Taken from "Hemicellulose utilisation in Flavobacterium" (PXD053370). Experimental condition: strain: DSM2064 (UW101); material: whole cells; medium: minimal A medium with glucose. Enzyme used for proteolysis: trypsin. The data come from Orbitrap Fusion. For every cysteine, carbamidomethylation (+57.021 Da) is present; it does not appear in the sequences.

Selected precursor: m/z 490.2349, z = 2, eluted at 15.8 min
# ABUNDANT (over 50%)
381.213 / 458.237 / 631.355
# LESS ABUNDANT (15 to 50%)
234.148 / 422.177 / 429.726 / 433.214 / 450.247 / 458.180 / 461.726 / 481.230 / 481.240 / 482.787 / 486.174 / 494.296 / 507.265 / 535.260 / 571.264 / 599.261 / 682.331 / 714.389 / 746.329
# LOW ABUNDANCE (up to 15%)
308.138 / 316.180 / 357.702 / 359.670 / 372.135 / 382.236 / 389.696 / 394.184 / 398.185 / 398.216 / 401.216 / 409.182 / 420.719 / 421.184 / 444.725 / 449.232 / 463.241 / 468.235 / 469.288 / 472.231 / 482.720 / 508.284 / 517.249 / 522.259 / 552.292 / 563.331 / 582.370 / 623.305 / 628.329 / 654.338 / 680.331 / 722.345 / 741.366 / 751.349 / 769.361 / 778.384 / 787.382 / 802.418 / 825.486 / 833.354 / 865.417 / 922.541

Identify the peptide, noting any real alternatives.
GGSM[+15.9949]HIFSK - almost certain, 99%

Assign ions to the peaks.
- 234.148: y2
- 381.213: y3
- 494.296: y4
- 631.355: y5
- 316.180: y5²⁺
- 778.384: y6
- 389.696: y6²⁺
- 865.417: y7
- 433.214: y7²⁺
- 461.726: y8²⁺
- 486.174: b5
- 599.261: b6
- 746.329: b7
- 833.354: b8
- 714.389: y6-CH4SO
- 357.702: y6-CH4SO²⁺
- 401.216: y7-CH4SO²⁺
- 429.726: y8-CH4SO²⁺
- 422.177: b5-CH4SO
- 535.260: b6-CH4SO
- 682.331: b7-CH4SO
- 769.361: b8-CH4SO
- 458.180: a5
- 571.264: a6
- 458.237: precursor-CH4SO²⁺
- 481.230: precursor-H2O²⁺
- 372.135: internal SM[+15.9949]H
- 398.185: internal M[+15.9949]HI
- 398.216: internal HIF

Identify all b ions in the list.
b5, b6, b7 and b8.

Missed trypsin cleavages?
No missed cleavages.